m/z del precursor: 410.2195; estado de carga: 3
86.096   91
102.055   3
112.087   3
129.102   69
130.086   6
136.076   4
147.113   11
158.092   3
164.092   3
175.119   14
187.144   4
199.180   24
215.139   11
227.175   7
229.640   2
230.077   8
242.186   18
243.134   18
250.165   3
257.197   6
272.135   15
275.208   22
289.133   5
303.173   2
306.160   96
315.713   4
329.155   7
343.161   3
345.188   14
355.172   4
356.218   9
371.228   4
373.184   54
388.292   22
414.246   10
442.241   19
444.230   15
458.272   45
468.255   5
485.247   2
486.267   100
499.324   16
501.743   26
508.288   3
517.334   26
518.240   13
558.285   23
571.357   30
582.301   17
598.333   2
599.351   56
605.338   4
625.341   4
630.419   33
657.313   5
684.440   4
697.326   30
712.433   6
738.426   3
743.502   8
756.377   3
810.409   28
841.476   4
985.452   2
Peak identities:
ion	m/z
imm L/I	86.096
imm R-NH3	112.087
y1-NH3	158.092
y1	175.119
a2	199.180
b2	227.175
y2-NH3	289.133
y2	306.160
internal-LDN	343.161
y7++	444.230
internal-VRPD	468.255
internal-DNVR	485.247
y8++	501.743
y4	518.240
y9++	558.285
y5-NH3	657.313
y6-NH3	756.377
y8-NH3	985.452
Rank 1: LLDNVRPDMR
Probability: 99%
Runners-up: none
PTMs: none; Molecular formula: C51H89N17O16S; Monoisotopic mass: 1227.6394 Da; Error: -2.2 ppm; Intensity explained: 31%; Cleavages seen: 6 of 9; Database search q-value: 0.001; Cleavage: one end was not made by the enzyme

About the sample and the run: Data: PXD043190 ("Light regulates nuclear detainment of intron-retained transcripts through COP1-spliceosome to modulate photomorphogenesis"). The sample comes from Arabidopsis thaliana. Experimental condition: genotype: DCS2 overexpression (YFP tag); treatment: immunoprecipitation bait DCS2 (YFP tag). The digest was prepared with trypsin. Fragmentation: HCD; instrument: Orbitrap Fusion.